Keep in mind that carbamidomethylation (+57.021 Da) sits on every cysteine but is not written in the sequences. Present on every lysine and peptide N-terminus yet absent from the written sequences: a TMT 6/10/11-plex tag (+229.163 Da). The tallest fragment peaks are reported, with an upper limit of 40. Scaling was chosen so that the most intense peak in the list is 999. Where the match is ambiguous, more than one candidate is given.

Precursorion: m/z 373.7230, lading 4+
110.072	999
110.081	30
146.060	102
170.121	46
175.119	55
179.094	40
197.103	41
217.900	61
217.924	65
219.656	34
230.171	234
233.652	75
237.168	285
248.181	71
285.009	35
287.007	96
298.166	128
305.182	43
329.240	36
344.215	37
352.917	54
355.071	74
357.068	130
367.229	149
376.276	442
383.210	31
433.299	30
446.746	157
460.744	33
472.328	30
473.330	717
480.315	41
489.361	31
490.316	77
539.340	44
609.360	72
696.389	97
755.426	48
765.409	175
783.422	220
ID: HLESSHVPK (very strong, 99%)
Mods: only the fixed ones; Precursor mass error: +1.2 ppm; Intensity explained: 69%; Species: Rattus norvegicus; Neutral mass: 1490.863 Da; Stretches of unproven order: none
Ions assigned: y1 = 376.276; y2 = 473.330; y2²⁺ = 237.168; b1 = 367.229; b2 = 480.315; b3 = 609.360; b3²⁺ = 305.182; b4 = 696.389; b5 = 783.422; b6²⁺ = 460.744; b5-H2O = 765.409; b5-H2O²⁺ = 383.210; a5 = 755.426; H immonium = 110.072; intact tag = 230.171

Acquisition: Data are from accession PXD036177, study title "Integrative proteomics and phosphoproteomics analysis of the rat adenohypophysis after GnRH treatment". The origin of the sample is Rattus norvegicus. Sample details: material: adenohypophysis; multiplexed conditions: negative control and GnRH (gonadorelin) treated. The protein sample was treated with trypsin for digestion. Mass spectrometer: Q Exactive HF. Fragmentation method: HCD.